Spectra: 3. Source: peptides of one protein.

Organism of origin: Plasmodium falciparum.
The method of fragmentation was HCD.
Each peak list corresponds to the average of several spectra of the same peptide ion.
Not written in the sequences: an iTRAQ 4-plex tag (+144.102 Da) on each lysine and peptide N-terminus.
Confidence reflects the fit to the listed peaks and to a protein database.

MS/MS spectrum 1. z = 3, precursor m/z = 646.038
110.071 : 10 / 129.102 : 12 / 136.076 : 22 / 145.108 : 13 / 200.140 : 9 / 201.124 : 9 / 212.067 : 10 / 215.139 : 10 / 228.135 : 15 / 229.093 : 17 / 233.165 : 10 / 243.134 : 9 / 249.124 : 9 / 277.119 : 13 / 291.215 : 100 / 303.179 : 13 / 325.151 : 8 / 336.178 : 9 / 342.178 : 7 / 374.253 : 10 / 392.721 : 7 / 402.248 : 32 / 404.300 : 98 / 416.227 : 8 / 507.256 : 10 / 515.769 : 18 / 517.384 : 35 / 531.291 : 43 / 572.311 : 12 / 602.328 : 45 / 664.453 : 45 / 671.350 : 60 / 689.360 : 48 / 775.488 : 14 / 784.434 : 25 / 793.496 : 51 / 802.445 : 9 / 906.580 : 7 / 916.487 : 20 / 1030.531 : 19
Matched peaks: [(145.108, "whole tag"), (200.140, "int. IN-CO"), (201.124, "int. SI"), (215.139, "int. IE-CO"), (228.135, "int. IN"), (229.093, "int. NN"), (243.134, "int. IE"), (249.124, "int. EF-CO"), (277.119, "int. EF"), (291.215, "y1"), (303.179, "b2"), (342.178, "int. INN"), (374.253, "a3"), (402.248, "b3"), (404.300, "y2"), (517.384, "y3"), (531.291, "b4"), (602.328, "b5"), (664.453, "y4"), (671.350, "b6-H2O"), (689.360, "b6"), (775.488, "y5-H2O"), (784.434, "b7-H2O"), (793.496, "y5"), (802.445, "b7"), (906.580, "y6"), (916.487, "b8"), (1030.531, "b9")]
Sequences that fit:
  SAVEASINNIEFILK	99%

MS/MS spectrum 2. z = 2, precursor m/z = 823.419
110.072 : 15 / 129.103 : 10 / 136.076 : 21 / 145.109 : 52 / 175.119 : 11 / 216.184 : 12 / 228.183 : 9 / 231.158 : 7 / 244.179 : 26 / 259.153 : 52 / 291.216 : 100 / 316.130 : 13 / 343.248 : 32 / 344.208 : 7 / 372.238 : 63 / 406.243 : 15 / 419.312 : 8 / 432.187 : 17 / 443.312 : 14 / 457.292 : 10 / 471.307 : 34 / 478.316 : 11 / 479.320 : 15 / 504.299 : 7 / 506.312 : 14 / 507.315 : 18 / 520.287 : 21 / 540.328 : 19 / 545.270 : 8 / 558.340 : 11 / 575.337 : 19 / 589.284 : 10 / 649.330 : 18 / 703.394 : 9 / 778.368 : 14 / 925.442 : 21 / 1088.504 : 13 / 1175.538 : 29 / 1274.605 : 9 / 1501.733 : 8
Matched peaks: [(136.076, "immonium Y"), (145.109, "whole tag"), (231.158, "a1"), (259.153, "b1"), (291.216, "y1"), (372.238, "b2"), (406.243, "y2"), (443.312, "a3"), (471.307, "b3"), (520.287, "y3"), (540.328, "b4-H2O"), (558.340, "b4"), (649.330, "y4"), (703.394, "b5-H2O"), (778.368, "y5"), (925.442, "y6"), (1088.504, "y7"), (1175.538, "y8"), (1274.605, "y9")]
Sequences that fit:
  NLVSYFEENDK	99%

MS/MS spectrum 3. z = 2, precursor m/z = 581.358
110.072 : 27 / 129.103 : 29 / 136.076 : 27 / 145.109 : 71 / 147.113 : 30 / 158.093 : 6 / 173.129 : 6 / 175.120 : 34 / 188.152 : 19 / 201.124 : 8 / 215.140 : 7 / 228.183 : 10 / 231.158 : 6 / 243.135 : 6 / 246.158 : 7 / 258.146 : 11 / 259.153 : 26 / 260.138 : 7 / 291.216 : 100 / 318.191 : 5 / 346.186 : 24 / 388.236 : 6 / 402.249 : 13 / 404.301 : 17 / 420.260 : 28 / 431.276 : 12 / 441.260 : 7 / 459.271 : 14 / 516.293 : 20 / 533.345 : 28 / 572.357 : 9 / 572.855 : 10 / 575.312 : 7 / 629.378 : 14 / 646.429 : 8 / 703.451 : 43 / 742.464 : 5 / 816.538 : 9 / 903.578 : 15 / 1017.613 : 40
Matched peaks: [(145.109, "whole tag"), (173.129, "int. SI-CO"), (201.124, "int. SI"), (215.140, "int. LE-CO"), (231.158, "a1"), (243.135, "int. LE"), (258.146, "int. SIG"), (259.153, "b1"), (291.216, "y1"), (318.191, "a2"), (346.186, "b2"), (402.249, "y2-H2O"), (420.260, "y2"), (431.276, "a3"), (441.260, "b3-H2O"), (459.271, "b3"), (516.293, "b4"), (533.345, "y3"), (572.357, "prec-H2O²⁺"), (572.855, "prec-H2O²⁺ M+1"), (629.378, "b5"), (646.429, "y4"), (703.451, "y5"), (742.464, "b6"), (816.538, "y6")]
Sequences that fit:
  NSIGLLEK	99%

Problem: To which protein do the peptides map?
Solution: Falcilysin (FLN, Q76NL8).

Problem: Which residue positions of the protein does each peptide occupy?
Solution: NSIGLLEK (146-153), SAVEASINNIEFILK (501-515), NLVSYFEENDK (953-963).

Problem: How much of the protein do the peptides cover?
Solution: The coverage comes to 34 of 1193 residues, or 3%.